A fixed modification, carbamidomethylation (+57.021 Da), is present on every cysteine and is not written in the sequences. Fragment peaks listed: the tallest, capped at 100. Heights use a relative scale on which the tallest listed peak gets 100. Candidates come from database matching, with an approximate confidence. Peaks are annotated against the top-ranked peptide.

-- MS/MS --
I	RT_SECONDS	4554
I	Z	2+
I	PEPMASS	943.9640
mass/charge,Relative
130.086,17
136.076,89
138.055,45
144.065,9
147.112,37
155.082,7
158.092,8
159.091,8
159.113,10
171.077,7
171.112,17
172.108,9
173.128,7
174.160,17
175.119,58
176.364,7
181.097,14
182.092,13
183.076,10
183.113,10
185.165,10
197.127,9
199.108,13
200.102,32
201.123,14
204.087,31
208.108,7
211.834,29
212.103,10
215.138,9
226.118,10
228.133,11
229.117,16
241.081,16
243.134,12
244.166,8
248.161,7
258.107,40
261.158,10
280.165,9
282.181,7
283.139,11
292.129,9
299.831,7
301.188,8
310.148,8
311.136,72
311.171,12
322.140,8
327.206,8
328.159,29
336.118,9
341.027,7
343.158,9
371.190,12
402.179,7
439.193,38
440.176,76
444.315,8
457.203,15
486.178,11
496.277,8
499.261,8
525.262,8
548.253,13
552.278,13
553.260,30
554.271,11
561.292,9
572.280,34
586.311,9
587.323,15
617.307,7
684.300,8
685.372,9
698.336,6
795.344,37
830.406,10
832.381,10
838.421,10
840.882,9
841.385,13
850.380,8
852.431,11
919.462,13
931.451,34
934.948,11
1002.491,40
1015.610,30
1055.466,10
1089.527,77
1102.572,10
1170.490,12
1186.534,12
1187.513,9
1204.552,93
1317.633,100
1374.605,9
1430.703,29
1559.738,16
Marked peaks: 175.119 (y1) | 587.323 (y5) | 830.406 (y7) | 931.451 (y8) | 1002.491 (y9) | 1089.527 (y10) | 1204.552 (y11) | 1317.633 (y12) | 1430.703 (y13) | 200.102 (b2) | 328.159 (b3) | 457.203 (b4) | 158.092 (y1-NH3) | 499.261 (y4-NH3) | 1186.534 (y11-H2O) | 1187.513 (y11-NH3) | 182.092 (b2-H2O) | 183.076 (b2-NH3) | 310.148 (b3-H2O) | 311.136 (b3-NH3) | 439.193 (b4-H2O) | 440.176 (b4-NH3) | 552.278 (b5-H2O) | 553.260 (b5-NH3) | 172.108 (a2) | 934.948 (precursor-H2O^2) | 201.123 (internal LD-CO) | 215.138 (internal EI-CO) | 228.133 (internal NL) | 229.117 (internal LD) | 243.134 (internal EI) | 258.107 (internal QE) | 371.190 (internal QEI)
Leading candidate: QAQEILDSATNEANNLR (secure)
Calculated mass: 1885.9130 Da | Precursor mass error: +0.2 ppm | Explained intensity: 51% | Backbone bonds with an ion: 11 of 16 | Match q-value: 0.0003 | Observed mass: 1885.913 Da

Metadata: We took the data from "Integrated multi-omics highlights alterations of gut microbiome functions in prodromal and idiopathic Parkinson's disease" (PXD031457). Recorded for this sample: organism: human gut metagenome; material: feces. enzyme=trypsin. Run on Q Exactive HF.